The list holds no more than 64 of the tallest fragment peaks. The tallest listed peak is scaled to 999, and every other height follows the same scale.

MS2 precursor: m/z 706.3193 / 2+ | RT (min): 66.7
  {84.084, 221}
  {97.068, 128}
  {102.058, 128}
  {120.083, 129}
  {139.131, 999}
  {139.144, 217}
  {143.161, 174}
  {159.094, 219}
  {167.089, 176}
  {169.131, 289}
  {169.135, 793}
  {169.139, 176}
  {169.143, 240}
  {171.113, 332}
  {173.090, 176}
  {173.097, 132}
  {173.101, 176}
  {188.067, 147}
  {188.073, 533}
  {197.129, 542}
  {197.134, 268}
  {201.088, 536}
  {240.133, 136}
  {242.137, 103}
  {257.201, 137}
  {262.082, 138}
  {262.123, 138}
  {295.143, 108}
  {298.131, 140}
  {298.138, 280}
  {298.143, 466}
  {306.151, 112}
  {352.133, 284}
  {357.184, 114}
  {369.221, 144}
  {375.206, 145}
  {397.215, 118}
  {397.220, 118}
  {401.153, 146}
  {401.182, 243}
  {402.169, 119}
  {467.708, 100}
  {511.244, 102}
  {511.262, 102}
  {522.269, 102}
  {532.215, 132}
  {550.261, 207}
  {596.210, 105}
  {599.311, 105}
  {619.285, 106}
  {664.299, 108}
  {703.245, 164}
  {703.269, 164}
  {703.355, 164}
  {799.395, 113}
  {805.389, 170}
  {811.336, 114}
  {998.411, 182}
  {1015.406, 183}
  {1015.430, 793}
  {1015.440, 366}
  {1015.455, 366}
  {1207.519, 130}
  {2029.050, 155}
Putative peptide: AEPVPTGFFNM[Oxidation]W (0.90)
Elemental formula: C67H90N14O18S; Precursor mass error: -2.7 ppm; Share of listed intensity explained: 22%; Cleavages seen: 5 of 11; Neutral mass: 1410.624 Da
Ions assigned:
  {84.084, 221} "?"
  {97.068, 128} "?"
  {102.058, 128} "?"
  {120.083, 129} "Imm-F"
  {139.131, 999} "?"
  {139.144, 217} "?"
  {143.161, 174} "?"
  {159.094, 219} "Imm-W"
  {167.089, 176} "?"
  {169.131, 289} "?"
  {169.135, 793} "?"
  {169.139, 176} "?"
  {169.143, 240} "?"
  {171.113, 332} "?"
  {173.090, 176} "a2"
  {173.097, 132} "?"
  {173.101, 176} "?"
  {188.067, 147} "?"
  {188.073, 533} "?"
  {197.129, 542} "?"
  {197.134, 268} "?"
  {201.088, 536} "b2"
  {240.133, 136} "?"
  {242.137, 103} "?"
  {257.201, 137} "?"
  {262.082, 138} "?"
  {262.123, 138} "?"
  {295.143, 108} "?"
  {298.131, 140} "?"
  {298.138, 280} "b3"
  {298.143, 466} "?"
  {306.151, 112} "?"
  {352.133, 284} "y2"
  {357.184, 114} "?"
  {369.221, 144} "?"
  {375.206, 145} "?"
  {397.215, 118} "b4"
  {397.220, 118} "?"
  {401.153, 146} "?"
  {401.182, 243} "?"
  {402.169, 119} "?"
  {467.708, 100} "?"
  {511.244, 102} "?"
  {511.262, 102} "?"
  {522.269, 102} "?"
  {532.215, 132} "?"
  {550.261, 207} "int PTGFF"
  {596.210, 105} "y4-NH3"
  {599.311, 105} "?"
  {619.285, 106} "?"
  {664.299, 108} "?"
  {703.245, 164} "?"
  {703.269, 164} "?"
  {703.355, 164} "?"
  {799.395, 113} "b8"
  {805.389, 170} "?"
  {811.336, 114} "?"
  {998.411, 182} "y8-NH3"
  {1015.406, 183} "?"
  {1015.430, 793} "y8"
  {1015.440, 366} "?"
  {1015.455, 366} "?"
  {1207.519, 130} "?"
  {2029.050, 155} "?"

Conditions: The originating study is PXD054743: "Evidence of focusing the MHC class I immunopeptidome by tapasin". Sample from Homo sapiens. The study asks whether the peptide-editing chaperone tapasin focuses the MHC class I peptide repertoire toward high-affinity ligands. MHC class I peptides were eluted from 721.220 cells engineered to express tapasin and one of three closely related allomorphs: HLA-B*44:02 (tapasin dependent), HLA-B*44:05 (tapasin independent) or HLA-B*44:05 W147A (tapasin dependent). The peptides of each line were fractionated into pools and analysed by mass spectrometry. Experimental condition: strain: LCL 721.220; material: B-lymphoblast cell line; genotype: HLA-B*44:02 with tapasin; extract: MHC class I immunoaffinity purified peptides, acid eluted; fraction: 8. Which protease was used? None; the peptides were measured undigested. Spectra from TripleTOF 5600.